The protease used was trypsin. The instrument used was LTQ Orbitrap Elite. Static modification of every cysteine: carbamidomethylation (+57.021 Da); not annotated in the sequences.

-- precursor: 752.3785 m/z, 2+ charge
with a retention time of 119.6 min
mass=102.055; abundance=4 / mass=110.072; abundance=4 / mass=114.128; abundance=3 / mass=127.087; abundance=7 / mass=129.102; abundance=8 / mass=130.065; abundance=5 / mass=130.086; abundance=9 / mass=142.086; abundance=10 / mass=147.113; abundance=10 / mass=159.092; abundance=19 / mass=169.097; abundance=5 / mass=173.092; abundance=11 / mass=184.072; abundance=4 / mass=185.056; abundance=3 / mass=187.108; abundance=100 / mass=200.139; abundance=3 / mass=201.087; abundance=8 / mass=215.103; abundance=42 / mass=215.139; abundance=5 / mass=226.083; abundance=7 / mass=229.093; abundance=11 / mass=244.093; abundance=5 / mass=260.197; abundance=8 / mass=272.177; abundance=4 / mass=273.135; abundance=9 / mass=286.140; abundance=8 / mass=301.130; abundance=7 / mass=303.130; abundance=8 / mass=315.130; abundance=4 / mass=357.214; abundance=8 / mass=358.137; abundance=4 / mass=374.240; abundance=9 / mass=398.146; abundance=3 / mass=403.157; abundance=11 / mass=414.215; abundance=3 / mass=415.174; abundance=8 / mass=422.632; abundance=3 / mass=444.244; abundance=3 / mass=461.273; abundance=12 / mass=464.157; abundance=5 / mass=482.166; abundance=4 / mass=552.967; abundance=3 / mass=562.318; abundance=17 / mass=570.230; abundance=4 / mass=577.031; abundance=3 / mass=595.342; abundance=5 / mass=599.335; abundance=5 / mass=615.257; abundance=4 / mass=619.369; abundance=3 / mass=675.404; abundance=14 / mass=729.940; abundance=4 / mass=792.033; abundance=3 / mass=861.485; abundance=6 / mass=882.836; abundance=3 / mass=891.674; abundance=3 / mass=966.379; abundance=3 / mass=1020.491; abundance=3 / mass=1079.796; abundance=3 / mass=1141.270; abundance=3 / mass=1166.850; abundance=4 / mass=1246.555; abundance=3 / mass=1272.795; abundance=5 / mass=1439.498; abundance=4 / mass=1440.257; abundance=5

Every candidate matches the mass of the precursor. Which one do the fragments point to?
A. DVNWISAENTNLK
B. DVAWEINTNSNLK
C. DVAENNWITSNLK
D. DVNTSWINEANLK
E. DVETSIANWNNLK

Which one? C, DVAENNWITSNLK.

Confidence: 99%
What each peak is: 147.113 y1 | 260.197 y2 | 374.240 y3 | 461.273 y4 | 562.318 y5 | 675.404 y6 | 861.485 y7 | 215.103 b2 | 286.140 b3 | 129.102 y1-H2O | 130.086 y1-NH3 | 357.214 y3-NH3 | 444.244 y4-NH3 | 187.108 a2 | 173.092 int(AE-CO) | 201.087 int(AE) | 215.139 int(IT) | 226.083 int(EN-H2O) | 229.093 int(NN) | 244.093 int(EN) | 273.135 int(NW-CO) | 301.130 int(NW) | 303.130 int(TSN) | 315.130 int(AEN) | 358.137 int(ENN) | 414.215 int(NWI) | 415.174 int(NNW) | 102.055 imm(E) | 159.092 imm(W)